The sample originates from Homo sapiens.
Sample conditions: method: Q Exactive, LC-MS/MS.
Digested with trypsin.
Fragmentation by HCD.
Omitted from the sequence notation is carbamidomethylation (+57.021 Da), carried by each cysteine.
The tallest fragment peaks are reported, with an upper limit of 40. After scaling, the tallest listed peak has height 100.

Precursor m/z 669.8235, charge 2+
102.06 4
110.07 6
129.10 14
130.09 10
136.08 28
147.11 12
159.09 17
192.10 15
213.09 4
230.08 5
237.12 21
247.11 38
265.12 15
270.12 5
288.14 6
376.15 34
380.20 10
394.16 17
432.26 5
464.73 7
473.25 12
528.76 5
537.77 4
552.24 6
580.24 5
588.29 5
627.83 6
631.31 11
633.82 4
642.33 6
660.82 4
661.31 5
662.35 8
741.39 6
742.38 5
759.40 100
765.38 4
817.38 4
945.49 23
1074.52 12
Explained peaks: {"y(1)": 147.11, "y(3)": 432.26, "y(5)": 662.35, "y(6)": 759.40, "y(6) 2+": 380.20, "y(7)": 945.49, "y(7) 2+": 473.25, "y(8)": 1074.52, "y(8) 2+": 537.77, "y(9) 2+": 588.29, "b(2)": 265.12, "b(3)": 394.16, "b(4)": 580.24, "y(1)-H2O": 129.10, "y(1)-NH3": 130.09, "y(6)-H2O": 741.39, "y(6)-NH3": 742.38, "y(7)-NH3 2+": 464.73, "y(8)-H2O 2+": 528.76, "b(2)-H2O": 247.11, "b(3)-H2O": 376.15, "a(2)": 237.12, "a(4)": 552.24, "precursor-H2O 2+": 660.82, "precursor-NH3 2+": 661.31, "immonium E": 102.06, "immonium Y": 136.08, "immonium W": 159.09}
Call: YTEWPTEREK (prob. 99%)
Mods: none
Chemical formula: C60H87N15O20
Theoretical neutral mass: 1337.6252 Da
Matched intensity: 85%
Cleavages seen: 7 of 9
Observed mass: 1337.632 Da
Order not shown by the fragments: T6-E7, R8-E9